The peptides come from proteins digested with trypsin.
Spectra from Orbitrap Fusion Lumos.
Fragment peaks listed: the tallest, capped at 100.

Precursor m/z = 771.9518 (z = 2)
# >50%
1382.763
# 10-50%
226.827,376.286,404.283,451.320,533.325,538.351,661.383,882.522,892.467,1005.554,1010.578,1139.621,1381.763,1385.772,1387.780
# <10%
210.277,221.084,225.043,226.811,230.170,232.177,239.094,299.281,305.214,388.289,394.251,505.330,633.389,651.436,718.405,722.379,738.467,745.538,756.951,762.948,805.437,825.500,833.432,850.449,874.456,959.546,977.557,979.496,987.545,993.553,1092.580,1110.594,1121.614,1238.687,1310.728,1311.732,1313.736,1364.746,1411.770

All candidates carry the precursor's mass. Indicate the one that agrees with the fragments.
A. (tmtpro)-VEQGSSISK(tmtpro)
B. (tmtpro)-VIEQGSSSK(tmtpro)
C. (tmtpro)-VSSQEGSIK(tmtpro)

A
Looking at matched b and y ions, we get 16 for A, 6 for B and 7 for C.

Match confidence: very high
Labelled peaks: 305.214 whole tag, 376.286 a1, 404.283 b1, 451.320 y1, 505.330 a2, 533.325 b2, 538.351 y2, 633.389 a3, 651.436 y3, 661.383 b3, 718.405 b4, 738.467 y4, 762.948 p-18(2+), 805.437 b5, 825.500 y5, 874.456 b6-18, 882.522 y6, 892.467 b6, 977.557 a7, 987.545 b7-18, 993.553 y7-17, 1005.554 b7, 1010.578 y7, 1092.580 b8, 1121.614 y8-18, 1139.621 y8